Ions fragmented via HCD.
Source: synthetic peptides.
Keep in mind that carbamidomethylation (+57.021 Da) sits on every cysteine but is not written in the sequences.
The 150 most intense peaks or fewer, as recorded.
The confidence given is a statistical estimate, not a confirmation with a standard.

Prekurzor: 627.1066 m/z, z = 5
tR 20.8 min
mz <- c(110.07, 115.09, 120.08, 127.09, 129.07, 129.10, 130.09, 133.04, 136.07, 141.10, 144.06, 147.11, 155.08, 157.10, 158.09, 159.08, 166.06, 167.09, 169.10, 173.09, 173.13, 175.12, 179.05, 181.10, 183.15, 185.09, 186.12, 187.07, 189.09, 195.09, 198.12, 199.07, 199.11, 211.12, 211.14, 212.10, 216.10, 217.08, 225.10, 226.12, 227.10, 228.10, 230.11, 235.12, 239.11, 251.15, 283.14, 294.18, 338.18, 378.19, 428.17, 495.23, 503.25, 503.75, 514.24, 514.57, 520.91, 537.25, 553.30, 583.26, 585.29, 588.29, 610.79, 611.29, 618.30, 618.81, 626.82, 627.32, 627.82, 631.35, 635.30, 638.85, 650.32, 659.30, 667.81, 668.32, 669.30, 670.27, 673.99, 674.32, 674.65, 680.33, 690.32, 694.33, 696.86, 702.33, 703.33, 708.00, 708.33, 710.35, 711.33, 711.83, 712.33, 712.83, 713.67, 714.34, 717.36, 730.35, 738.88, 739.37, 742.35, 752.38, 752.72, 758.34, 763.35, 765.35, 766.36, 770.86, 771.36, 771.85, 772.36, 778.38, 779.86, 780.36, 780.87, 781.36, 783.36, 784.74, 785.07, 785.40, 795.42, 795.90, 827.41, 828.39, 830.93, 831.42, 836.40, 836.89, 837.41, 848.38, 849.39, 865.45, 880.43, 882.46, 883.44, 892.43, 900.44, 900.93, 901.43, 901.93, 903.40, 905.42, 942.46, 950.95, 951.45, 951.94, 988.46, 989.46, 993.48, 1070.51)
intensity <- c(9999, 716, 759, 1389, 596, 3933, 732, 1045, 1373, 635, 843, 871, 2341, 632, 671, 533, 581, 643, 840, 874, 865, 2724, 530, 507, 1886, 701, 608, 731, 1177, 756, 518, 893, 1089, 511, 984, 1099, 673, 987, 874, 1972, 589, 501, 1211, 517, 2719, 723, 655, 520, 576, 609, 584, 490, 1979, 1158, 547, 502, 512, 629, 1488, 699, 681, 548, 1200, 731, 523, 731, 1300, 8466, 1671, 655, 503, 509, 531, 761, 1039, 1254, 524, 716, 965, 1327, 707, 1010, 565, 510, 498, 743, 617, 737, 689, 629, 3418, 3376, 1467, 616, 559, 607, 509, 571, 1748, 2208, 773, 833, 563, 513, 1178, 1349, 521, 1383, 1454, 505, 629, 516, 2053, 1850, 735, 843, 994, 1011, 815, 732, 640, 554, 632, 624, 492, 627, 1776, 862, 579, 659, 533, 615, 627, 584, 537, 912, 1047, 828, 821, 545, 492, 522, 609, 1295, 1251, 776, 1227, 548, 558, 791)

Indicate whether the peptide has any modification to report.
No, nothing to report.

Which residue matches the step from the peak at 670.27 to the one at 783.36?
They sit 113.09 apart, and that matches leucine or isoleucine (L/I) (residue mass 113.08).

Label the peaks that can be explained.
H immonium 110.07, y12 2+ 711.33, y12 2+ isotope 711.83, y1 175.12, internal TH 239.11, y13 2+ 779.86, y8 2+ 503.25, internal QP 226.12, internal LP-CO 183.15, y13 2+ isotope 780.36, y14 2+ 836.40, y12 2+ 2nd isotope 712.33, y13-NH3 2+ 771.36, y13-H2O 2+ 770.86, b7-H2O 765.35, y16 2+ 950.95, y11 2+ isotope 668.32, y16 2+ isotope 951.45, y8-NH3 988.46, internal TQ 230.11, y10 2+ 610.79, y6-NH3 763.35, a2 189.09, y8 2+ isotope 503.75, internal TQ-H2O 212.10, y15 2+ 900.44, C(cam) immonium 133.04, y11 2+ 667.81, b7 783.36, b2 217.08, internal LP 211.14, b2-H2O 199.07, internal HS 225.10, y14 2+ isotope 836.89, y13 2+ 3rd isotope 781.36, y11-NH3 2+ 659.30, y12-H2O 2+ 702.33, y13 2+ 2nd isotope 780.87, y10 2+ isotope 611.29, internal LH 251.15, b6 670.27, b5 583.26, internal SQ 216.10, y1-NH3 158.09, y14-H2O 2+ 827.41, y4 537.25, b8 880.43, y12 2+ 3rd isotope 712.83, y16-NH3 2+ 942.46, b4-H2O 428.17, internal HSL 338.18, y18 3+ 713.67, b9 993.48, y8-NH3 isotope 989.46, internal QP-CO 198.12, internal TH-CO 211.12

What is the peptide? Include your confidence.
DTQTHSLPITHTQLHSNSQPQSRTCTR (secure)

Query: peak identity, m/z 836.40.
Peak at m/z 836.40, assigned y14 2+: the last 14 residues (LHSNSQPQSRTCTR), charge 2+.